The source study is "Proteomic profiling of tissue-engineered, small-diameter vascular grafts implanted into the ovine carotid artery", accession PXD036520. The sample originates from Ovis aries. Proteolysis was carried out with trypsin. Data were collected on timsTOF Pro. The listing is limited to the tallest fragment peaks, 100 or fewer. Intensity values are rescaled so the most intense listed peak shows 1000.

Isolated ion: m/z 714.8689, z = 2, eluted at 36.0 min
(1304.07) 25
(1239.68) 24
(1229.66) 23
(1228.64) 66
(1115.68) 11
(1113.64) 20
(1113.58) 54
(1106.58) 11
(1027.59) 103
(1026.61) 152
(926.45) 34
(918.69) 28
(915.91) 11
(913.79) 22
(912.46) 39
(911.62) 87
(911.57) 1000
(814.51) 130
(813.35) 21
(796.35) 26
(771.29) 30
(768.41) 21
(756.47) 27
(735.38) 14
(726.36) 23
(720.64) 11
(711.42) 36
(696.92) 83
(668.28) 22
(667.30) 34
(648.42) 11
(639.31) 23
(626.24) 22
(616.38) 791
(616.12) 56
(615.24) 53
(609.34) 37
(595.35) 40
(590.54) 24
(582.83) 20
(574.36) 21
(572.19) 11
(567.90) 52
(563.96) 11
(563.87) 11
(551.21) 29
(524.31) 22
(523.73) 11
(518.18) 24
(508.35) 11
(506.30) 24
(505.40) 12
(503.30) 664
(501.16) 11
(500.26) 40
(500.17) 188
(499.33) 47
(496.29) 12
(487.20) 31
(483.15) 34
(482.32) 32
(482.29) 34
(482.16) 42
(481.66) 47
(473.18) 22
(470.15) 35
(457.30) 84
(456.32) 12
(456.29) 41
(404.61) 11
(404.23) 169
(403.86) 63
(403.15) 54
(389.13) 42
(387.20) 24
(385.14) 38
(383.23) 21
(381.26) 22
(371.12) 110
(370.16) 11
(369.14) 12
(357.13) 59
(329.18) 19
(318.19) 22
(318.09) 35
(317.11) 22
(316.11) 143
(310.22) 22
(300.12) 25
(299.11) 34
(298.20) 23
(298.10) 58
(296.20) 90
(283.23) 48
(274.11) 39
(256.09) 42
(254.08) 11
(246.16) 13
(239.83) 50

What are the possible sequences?
(+42.01)-SADSDPVVIVSAAR
Probability correct: 99%

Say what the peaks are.
246.16 = y2, 296.20 = int. PVV, 298.10 = b3-H2O, 300.12 = int. SDP, 316.11 = b3, 318.09 = int. DSD, 329.18 = int. VSAA, 385.14 = b4-H2O, 387.20 = y4-NH3, 389.13 = int. ADSD, 403.15 = b4, 404.23 = y4, 456.29 = y9 2+, 500.17 = b5-H2O, 503.30 = y5, 508.35 = int. PVVIV, 518.18 = b5, 615.24 = b6, 616.38 = y6, 813.35 = b8, 814.51 = y8, 911.57 = y9, 926.45 = b9, 1026.61 = y10, 1113.64 = y11, 1228.64 = y12

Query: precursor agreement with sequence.
With a calculated m/z of 714.8701, the error comes to -1.7 ppm.